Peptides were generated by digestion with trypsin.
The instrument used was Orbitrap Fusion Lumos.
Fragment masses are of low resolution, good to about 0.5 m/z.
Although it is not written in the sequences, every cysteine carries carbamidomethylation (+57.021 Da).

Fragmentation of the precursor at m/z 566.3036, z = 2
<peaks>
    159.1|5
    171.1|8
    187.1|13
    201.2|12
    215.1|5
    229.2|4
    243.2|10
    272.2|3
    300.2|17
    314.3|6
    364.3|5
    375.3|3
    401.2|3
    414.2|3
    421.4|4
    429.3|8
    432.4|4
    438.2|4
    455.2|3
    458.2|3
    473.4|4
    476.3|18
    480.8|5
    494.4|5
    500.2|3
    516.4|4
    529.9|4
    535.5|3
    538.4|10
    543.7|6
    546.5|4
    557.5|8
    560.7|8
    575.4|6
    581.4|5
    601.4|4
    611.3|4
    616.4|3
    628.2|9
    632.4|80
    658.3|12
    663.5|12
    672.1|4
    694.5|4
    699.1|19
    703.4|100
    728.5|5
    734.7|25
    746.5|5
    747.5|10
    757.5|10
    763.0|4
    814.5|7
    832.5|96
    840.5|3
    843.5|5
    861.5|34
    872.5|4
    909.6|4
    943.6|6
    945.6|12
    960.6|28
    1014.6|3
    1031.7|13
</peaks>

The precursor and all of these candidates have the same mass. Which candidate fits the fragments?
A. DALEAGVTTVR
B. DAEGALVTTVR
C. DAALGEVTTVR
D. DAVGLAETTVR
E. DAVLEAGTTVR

A = DALEAGVTTVR. Matching the b and y ions to the spectrum gives 14 for A, 8 for B, 9 for C, 6 for D and 6 for E.

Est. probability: 99%
Peak annotations: [(159.1, "a2"), (187.1, "b2"), (272.2, "a3"), (300.2, "b3"), (375.3, "y3"), (401.2, "a4"), (429.3, "b4"), (473.4, "y9^2"), (476.3, "y4"), (500.2, "b5"), (557.5, "prec-H2O^2"), (575.4, "y5"), (632.4, "y6"), (703.4, "y7"), (757.5, "b8"), (814.5, "y8-H2O"), (832.5, "y8"), (840.5, "b9-H2O"), (945.6, "y9")]